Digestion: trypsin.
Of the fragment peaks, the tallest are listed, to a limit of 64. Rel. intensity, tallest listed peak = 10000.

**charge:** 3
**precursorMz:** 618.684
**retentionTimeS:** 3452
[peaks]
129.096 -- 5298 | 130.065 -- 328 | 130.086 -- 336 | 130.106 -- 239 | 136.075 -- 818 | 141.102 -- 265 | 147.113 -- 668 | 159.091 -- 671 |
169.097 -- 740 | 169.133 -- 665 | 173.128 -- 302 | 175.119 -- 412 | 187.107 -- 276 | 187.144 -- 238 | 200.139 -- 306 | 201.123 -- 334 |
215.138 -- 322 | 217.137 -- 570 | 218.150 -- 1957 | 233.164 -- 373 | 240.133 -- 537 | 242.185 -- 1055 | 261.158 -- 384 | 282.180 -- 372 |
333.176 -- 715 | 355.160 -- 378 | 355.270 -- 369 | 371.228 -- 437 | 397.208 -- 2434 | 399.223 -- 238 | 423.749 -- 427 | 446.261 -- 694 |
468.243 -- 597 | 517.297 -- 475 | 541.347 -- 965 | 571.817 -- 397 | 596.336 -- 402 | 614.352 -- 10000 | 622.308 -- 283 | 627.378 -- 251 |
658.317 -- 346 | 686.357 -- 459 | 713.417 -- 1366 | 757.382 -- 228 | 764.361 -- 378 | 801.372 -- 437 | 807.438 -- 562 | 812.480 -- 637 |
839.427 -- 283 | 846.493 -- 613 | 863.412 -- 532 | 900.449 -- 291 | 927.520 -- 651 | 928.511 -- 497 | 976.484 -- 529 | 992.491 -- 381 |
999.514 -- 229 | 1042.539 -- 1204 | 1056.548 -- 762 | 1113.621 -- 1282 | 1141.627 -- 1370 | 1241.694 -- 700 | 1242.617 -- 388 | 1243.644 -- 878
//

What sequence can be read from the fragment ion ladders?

A precursor at m/z 618.684 with charge 3+ means a neutral mass of 1853.030 Da.

y series, C-terminal residue first, counted from water plus a proton (19.018):
y1 147.113: +128.095 = K
y2 218.150: +71.037 = A
y3 333.176: +115.026 = D
y4 446.261: +113.085 = L/I
y5 517.297: +71.036 = A
y6 614.352: +97.055 = P
y7 713.417: +99.065 = V
y8 812.480: +99.063 = V
y10 1056.548: +244.068 = a gap consistent with D + E
y11 1242.617: +186.069 = W
Going from the last y ion to the whole peptide (MH+): 611.42 = an open gap

Series: b; read from: N-terminus; start: a proton (1.007):
b2 242.185: +241.178 = a gap consistent with K + L/I
b3 355.270: +113.085 = L/I
b? 927.520: +572.250 = an open gap
b? 1042.539: +115.019 = D

Joining the ladders at b 355.270 and y 1242.617: 257.16 = a gap consistent with R + T
Joining the ladders at b 927.520 and y 1056.548: 129.02 = E

These singly charged ions give only part of the sequence: [241.178 Da]L[257.16 Da]WEDVVPALDAK. Each L may be isoleucine.

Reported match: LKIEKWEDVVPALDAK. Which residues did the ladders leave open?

Gap 241.178 -> LK (241.179)
Gap 257.16 -> EK (257.138)
Total: 1853.030 Da calculated, 1853.030 Da from the precursor.

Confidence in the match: secure
Peak identities: 130.086 -> y1-NH3, 141.102 -> internal-PA-CO, 147.113 -> y1, 159.091 -> Imm-W, 169.097 -> internal-PA, 169.133 -> b3-H2O^2, 200.139 -> y2-H2O, 201.123 -> y2-NH3, 218.150 -> y2, 242.185 -> b2, 282.180 -> internal-PAL, 333.176 -> y3, 355.270 -> b3, 371.228 -> internal-KIE, 397.208 -> internal-PALD, 446.261 -> y4, 468.243 -> internal-PALDA, 517.297 -> y5, 596.336 -> y6-H2O, 614.352 -> y6, 713.417 -> y7, 812.480 -> y8, 927.520 -> b7, 1042.539 -> b8, 1056.548 -> y10, 1113.621 -> a9, 1141.627 -> b9, 1242.617 -> y11